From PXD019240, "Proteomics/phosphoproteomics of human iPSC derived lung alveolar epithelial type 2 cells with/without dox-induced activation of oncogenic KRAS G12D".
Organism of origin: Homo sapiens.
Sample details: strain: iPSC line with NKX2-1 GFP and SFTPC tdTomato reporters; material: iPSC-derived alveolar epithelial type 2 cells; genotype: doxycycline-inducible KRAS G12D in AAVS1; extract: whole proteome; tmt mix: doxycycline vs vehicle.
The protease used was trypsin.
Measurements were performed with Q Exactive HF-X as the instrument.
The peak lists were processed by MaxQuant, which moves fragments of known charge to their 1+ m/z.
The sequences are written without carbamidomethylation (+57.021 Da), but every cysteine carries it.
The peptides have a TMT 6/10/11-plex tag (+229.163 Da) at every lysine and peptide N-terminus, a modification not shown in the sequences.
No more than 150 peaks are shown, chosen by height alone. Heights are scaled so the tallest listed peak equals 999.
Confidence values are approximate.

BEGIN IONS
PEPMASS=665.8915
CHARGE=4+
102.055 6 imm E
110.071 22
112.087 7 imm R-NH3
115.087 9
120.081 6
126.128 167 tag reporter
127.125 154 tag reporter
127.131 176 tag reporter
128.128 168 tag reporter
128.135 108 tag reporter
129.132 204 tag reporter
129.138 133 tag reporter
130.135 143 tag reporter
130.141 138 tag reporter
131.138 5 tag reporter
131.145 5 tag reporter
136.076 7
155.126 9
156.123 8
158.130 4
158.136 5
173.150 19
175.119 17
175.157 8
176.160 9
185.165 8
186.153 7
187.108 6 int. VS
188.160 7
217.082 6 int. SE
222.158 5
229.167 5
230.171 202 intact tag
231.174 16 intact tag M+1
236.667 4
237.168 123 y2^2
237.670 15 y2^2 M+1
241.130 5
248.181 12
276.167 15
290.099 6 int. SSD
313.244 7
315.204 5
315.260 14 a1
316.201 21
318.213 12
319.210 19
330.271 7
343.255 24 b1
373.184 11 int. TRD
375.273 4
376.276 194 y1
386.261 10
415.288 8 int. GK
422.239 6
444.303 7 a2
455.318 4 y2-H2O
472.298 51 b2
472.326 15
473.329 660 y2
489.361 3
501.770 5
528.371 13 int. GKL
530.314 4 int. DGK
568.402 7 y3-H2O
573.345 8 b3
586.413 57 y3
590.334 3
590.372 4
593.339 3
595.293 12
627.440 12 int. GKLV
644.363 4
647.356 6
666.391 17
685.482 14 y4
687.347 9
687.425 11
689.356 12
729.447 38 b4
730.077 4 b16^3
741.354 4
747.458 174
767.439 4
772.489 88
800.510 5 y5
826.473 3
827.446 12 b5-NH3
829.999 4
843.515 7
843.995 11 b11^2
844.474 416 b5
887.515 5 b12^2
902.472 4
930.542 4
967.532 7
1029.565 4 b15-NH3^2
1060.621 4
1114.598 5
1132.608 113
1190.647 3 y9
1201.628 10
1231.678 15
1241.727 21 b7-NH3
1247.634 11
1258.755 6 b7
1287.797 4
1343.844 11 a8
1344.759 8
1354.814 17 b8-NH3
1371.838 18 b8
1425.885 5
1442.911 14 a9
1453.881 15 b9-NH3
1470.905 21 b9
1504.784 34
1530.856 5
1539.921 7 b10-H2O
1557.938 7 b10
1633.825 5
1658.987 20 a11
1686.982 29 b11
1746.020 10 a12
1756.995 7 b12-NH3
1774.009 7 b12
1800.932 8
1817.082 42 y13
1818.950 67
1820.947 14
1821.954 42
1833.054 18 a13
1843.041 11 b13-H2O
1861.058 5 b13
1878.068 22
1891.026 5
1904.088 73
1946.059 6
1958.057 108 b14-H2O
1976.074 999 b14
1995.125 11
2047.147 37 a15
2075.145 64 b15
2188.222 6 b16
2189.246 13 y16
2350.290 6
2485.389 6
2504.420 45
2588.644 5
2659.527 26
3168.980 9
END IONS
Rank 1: IETRDGKLVSESSDVLPK, secure
Molecular formula: C108[13C]12H205N26[15N]3O37
Theoretical neutral mass: 2659.5365 Da
Share of listed intensity explained: 80%
Backbone bonds with an ion: 16 of 17
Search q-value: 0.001
Protein match: Keratin, type II cytoskeletal 8 (KRT8, P05787)
Residues: 466-483